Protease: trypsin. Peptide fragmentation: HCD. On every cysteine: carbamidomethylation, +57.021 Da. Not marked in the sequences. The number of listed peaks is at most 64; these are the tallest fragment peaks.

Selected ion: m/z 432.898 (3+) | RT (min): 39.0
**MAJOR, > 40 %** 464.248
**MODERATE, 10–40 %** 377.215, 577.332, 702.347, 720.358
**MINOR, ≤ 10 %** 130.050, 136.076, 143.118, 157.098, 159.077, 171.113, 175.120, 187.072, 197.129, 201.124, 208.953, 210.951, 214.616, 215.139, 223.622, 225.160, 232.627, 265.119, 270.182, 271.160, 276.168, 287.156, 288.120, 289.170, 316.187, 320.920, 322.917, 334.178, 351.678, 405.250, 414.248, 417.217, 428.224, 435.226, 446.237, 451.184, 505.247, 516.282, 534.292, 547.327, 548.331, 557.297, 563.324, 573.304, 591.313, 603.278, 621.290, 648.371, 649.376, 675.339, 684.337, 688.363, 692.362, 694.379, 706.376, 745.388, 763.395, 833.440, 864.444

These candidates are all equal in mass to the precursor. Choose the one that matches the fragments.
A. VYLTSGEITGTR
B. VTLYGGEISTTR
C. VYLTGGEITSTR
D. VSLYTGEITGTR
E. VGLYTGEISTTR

Select E (VGLYTGEISTTR). b and y ions with a match: 3 for A, 14 for B, 12 for C, 3 for D and 16 for E.

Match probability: 99%
Assigned peaks: 136.076 (Imm-Y), 143.118 (internal-GL-CO), 157.098 (b2), 159.077 (internal-TG), 171.113 (internal-GL), 175.120 (y1), 187.072 (internal-GE), 201.124 (internal-IS), 223.622 (y4-H2O++), 232.627 (y4++), 265.119 (internal-YT), 270.182 (b3), 276.168 (y2), 288.120 (internal-TGE), 289.170 (y5++), 334.178 (internal-GLY), 377.215 (y3), 435.226 (internal-GLYT), 446.237 (y4-H2O), 451.184 (internal-YTGE), 464.248 (y4), 516.282 (b5-H2O), 534.292 (b5), 563.324 (a6), 573.304 (b6-H2O), 577.332 (y5), 591.313 (b6), 688.363 (y6-H2O), 692.362 (a7), 702.347 (b7-H2O), 706.376 (y6), 720.358 (b7), 745.388 (y7-H2O), 763.395 (y7), 833.440 (b8), 864.444 (y8)